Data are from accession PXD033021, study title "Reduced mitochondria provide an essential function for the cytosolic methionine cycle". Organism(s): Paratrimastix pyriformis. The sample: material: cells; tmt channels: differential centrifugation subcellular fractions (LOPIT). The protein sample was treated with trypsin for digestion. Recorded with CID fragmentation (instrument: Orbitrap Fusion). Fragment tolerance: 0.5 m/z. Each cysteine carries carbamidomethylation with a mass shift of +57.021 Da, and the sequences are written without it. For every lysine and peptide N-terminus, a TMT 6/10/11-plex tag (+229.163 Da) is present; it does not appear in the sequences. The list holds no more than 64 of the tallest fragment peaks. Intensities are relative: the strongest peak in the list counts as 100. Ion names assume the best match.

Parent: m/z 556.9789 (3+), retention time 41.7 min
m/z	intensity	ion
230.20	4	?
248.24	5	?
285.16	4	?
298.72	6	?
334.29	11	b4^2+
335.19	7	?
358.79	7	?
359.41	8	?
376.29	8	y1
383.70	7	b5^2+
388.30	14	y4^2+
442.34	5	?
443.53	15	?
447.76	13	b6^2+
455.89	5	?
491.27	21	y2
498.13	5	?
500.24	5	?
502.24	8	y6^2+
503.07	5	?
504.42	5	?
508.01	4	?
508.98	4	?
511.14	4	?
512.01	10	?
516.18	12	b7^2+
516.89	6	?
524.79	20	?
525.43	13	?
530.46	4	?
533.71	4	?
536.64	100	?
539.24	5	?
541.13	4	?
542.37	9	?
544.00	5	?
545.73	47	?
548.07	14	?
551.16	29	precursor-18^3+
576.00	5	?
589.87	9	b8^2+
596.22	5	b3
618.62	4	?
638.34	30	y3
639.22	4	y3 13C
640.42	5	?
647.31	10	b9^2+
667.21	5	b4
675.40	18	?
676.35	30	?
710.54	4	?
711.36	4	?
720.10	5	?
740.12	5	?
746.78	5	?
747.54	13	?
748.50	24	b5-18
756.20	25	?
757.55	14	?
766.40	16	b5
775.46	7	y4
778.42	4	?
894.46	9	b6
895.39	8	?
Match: TQHAVQHFDK
Assignment confidence: 99%
Chemical formula: C69[13C]8H119N19[15N]2O20 | Calculated monoisotopic mass: 1667.9149 Da | Precursor mass error: -0.0 ppm | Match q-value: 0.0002 | Protein match: Uncharacterized protein (PAPYR_1633, A0ABQ8USX7) | Protein positions: 99-108 | Precursor neutral mass: 1667.915 Da